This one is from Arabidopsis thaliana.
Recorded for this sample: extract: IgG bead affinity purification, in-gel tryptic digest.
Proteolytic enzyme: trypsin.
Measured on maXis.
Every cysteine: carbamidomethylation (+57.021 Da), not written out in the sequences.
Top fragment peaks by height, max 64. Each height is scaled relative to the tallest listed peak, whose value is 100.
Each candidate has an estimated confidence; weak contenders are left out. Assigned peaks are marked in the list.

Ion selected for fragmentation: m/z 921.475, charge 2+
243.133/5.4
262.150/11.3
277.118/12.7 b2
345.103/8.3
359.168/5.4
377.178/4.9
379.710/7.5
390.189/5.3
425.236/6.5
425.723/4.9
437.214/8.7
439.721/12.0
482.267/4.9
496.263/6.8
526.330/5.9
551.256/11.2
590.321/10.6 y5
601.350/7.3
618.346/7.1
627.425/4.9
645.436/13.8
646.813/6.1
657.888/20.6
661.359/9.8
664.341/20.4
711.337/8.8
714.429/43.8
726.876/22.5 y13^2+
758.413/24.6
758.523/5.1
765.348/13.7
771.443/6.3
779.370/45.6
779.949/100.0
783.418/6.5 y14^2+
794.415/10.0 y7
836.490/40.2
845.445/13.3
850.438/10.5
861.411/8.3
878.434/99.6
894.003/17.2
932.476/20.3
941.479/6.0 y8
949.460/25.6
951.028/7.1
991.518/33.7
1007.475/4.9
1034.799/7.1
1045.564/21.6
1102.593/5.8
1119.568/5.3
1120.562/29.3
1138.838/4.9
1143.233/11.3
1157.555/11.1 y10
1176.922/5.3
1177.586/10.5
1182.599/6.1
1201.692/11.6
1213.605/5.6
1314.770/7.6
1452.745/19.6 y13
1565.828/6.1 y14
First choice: [Acetyl]-AYLPVVESFGFSSQLR (confidence 0.35); alternatively anything else (confidence 0.65)
Observed mass: 1840.935 Da